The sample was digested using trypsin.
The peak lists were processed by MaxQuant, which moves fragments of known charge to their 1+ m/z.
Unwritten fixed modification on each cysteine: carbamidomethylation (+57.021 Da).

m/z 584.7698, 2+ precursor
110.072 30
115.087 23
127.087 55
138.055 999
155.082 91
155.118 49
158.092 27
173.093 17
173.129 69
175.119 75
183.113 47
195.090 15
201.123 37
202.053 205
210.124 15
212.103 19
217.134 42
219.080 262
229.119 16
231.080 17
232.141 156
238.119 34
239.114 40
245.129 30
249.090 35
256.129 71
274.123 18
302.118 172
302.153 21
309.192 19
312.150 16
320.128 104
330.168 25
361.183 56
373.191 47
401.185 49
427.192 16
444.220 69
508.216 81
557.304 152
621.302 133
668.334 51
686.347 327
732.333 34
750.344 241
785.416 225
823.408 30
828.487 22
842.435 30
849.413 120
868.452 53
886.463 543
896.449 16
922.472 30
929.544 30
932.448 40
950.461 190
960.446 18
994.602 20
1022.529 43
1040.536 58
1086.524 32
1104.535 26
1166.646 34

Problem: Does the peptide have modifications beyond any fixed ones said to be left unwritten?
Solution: Modified: yes (oxidation on M2 and oxidation on M7).

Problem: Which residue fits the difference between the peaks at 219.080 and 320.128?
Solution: The gap comes to 101.048. The residue that fits is threonine (T), residue mass 101.048.

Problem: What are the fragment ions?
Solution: 175.119: y1 +R; 232.141: y2 +G; 361.183: y3 +E; 508.216: y4 +M[Oxidation]; 621.302: y5 +I; 750.344: y6 +E; 849.413: y7 +V; 950.461: y8 +T; 219.080: b2 +AM[Oxidation]; 320.128: b3 +T; 158.092: y1-NH3; 444.220: y4-CH4SO; 557.304: y5-CH4SO; 302.153: y5-H2O^2; 686.347: y6-CH4SO; 732.333: y6-H2O; 785.416: y7-CH4SO; 886.463: y8-CH4SO; 932.448: y8-H2O; 155.082: b2-CH4SO; 256.129: b3-CH4SO; 302.118: b3-H2O; 401.185: b4-H2O; 330.168: int TVE

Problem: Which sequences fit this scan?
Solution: AM[Oxidation]TVEIM[Oxidation]EGR
Reliability: secure, 99%